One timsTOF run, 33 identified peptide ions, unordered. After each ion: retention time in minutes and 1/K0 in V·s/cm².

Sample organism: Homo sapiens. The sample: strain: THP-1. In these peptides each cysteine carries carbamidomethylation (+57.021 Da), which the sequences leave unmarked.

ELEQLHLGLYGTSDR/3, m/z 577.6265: 60.5 min, 1/K0 0.814
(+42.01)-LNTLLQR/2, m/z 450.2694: 41.9 min, 1/K0 0.800
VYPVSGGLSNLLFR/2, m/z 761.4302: 82.7 min, 1/K0 1.022
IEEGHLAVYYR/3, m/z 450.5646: 33.0 min, 1/K0 0.744
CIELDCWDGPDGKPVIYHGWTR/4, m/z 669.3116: 70.9 min, 1/K0 0.925
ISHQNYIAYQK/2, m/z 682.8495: 14.3 min, 1/K0 0.964
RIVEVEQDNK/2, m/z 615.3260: 7.8 min, 1/K0 0.916
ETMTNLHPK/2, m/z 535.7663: 8.4 min, 1/K0 0.861
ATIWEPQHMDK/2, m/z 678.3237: 30.6 min, 1/K0 0.971
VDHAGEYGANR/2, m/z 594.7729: 5.9 min, 1/K0 0.864
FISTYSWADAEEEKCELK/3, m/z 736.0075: 60.4 min, 1/K0 0.962
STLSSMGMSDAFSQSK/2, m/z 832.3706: 54.5 min, 1/K0 1.053
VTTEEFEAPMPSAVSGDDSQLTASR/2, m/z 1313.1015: 67.3 min, 1/K0 1.312
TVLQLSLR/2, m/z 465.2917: 53.1 min, 1/K0 0.846
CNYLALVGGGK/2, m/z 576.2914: 55.9 min, 1/K0 0.882
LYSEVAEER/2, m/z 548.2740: 17.8 min, 1/K0 0.876
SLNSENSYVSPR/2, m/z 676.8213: 20.3 min, 1/K0 0.954
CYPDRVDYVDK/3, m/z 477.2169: 22.4 min, 1/K0 0.776
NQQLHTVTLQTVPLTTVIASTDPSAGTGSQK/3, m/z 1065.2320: 75.6 min, 1/K0 1.027
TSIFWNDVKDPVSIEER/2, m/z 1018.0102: 70.6 min, 1/K0 1.166
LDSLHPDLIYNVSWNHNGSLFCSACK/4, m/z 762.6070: 77.3 min, 1/K0 0.896
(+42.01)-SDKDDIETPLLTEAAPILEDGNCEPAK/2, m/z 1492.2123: 85.0 min, 1/K0 1.431
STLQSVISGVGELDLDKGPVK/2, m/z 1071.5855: 77.9 min, 1/K0 1.318
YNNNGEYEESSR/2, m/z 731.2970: 7.6 min, 1/K0 0.959
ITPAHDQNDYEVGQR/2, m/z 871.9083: 14.1 min, 1/K0 1.051
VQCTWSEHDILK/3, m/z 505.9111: 39.7 min, 1/K0 0.770
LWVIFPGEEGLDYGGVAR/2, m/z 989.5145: 87.3 min, 1/K0 1.130
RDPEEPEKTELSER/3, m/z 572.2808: 9.9 min, 1/K0 0.836
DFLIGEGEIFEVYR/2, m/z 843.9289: 88.1 min, 1/K0 1.067
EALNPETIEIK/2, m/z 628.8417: 50.3 min, 1/K0 0.925
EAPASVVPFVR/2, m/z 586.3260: 56.9 min, 1/K0 0.866
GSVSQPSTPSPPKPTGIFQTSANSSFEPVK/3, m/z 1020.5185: 64.4 min, 1/K0 1.020
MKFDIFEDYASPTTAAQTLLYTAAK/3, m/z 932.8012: 88.9 min, 1/K0 1.011